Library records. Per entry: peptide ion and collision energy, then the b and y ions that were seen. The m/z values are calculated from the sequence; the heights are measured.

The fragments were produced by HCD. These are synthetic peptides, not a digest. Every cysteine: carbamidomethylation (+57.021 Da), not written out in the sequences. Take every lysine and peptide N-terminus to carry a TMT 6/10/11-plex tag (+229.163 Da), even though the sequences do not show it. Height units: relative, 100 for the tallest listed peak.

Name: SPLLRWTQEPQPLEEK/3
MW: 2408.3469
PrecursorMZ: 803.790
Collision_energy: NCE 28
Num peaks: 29
317.202 43 b1
376.276 26 y1
398.766 10 b5++
422.753 28 y5++
491.805 2 b6++
505.318 22 y2
527.339 3 b3
535.308 20 y7++
542.329 3 b7++
606.359 9 b8++
634.361 18 y3
640.423 4 b4
670.880 100 b9++
719.406 12 b10++
747.445 7 y4
783.435 90 b11++
831.962 3 b12++
844.498 58 y5
885.473 3 y12++
888.504 10 b13++
942.015 2 y13++
953.025 11 b14++
972.556 2 y6
1017.547 11 b15++
1047.083 23 y15++
1069.609 28 y7
1211.710 2 b8
1340.752 5 b9
1565.864 2 b11

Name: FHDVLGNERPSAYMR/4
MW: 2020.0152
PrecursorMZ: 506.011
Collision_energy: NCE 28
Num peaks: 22
175.119 4 y1
257.652 20 b2++
315.166 98 b3++
364.700 42 b4++
377.239 6 b1
421.242 7 b5++
431.884 2 y11+++
433.233 2 b9+++
440.727 4 y7++
449.753 1 b6++
505.248 2 y8++
506.774 27 b7++
514.298 10 b2
562.269 8 y9++
590.780 90 y10++
629.324 21 b3
647.322 100 y11++
696.856 21 y12++
697.873 7 b10++
724.345 7 y6
728.393 7 b4
754.370 14 y13++

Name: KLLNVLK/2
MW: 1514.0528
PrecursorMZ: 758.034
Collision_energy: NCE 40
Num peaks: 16
376.276 94 y1
464.323 31 b4++
464.823 10 y6++
489.360 48 y2
513.857 12 b5++
570.399 5 b6++
587.428 100 b1
588.428 40 y3
700.512 52 b2
702.471 36 y4
813.596 39 b3
815.555 27 y5
927.639 93 b4
928.639 74 y6
1026.708 57 b5
1139.792 37 b6

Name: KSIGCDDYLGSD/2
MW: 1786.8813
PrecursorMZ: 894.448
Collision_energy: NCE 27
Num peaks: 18
221.077 3 y2
278.098 2 y3
391.182 4 y4
554.246 2 y5
560.315 34 b6++
587.428 6 b1
617.829 100 b7++
674.460 2 b2
699.360 76 b8++
755.902 78 b9++
784.413 43 b10++
787.544 4 b3
827.929 27 b11++
844.566 1 b4
1119.623 2 b6
1234.650 6 b7
1397.714 4 b8
1510.798 1 b9

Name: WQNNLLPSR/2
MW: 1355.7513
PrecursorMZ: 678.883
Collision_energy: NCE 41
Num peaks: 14
175.119 61 y1
262.151 4 y2
359.204 52 y3
416.250 39 b1
472.288 18 y4
544.308 31 b2
585.372 11 y5
658.351 40 b3
699.415 9 y6
772.394 100 b4
813.458 14 y7
885.478 38 b5
941.516 19 y8
998.562 11 b6

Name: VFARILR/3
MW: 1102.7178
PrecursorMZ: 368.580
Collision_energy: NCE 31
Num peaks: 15
175.119 100 y1
201.147 6 y3++
279.198 4 y4++
288.203 47 y2
314.716 6 y5++
329.239 74 b1
352.226 97 b4++
388.250 34 y6++
401.287 57 y3
408.768 23 b5++
465.310 22 b6++
476.307 57 b2
547.344 20 b3
628.425 1 y5
775.494 4 y6